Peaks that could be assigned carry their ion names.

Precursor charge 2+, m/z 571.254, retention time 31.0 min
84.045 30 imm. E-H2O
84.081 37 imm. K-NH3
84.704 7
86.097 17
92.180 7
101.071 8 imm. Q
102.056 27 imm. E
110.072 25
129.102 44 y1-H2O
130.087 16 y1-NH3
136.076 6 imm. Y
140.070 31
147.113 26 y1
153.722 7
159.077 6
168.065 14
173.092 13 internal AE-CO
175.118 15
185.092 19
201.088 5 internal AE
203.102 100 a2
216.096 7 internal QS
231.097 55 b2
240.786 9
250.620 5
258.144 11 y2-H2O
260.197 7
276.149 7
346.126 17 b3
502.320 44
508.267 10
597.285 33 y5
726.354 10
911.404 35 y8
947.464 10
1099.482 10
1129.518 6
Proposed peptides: {"TEDAQSYAEK": "80%", "something else": "20%"}
Measured neutral mass: 1140.493 Da

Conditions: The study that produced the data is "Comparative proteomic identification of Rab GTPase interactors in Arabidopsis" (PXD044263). The specimen is from Arabidopsis thaliana. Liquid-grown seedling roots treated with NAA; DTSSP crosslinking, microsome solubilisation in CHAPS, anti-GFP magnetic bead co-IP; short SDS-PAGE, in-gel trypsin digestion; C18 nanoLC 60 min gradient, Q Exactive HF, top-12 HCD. Conditions of this sample: strain: Col-0; material: roots; treatment: naphthyl acetic acid; dose: 5 µM; time: 3 days after treatment (17 days growth); medium: 0.3x Murashige and Skoog, 1% sucrose, liquid; extract: anti-GFP co-immunoprecipitation of crosslinked microsomes. The digestion used trypsin.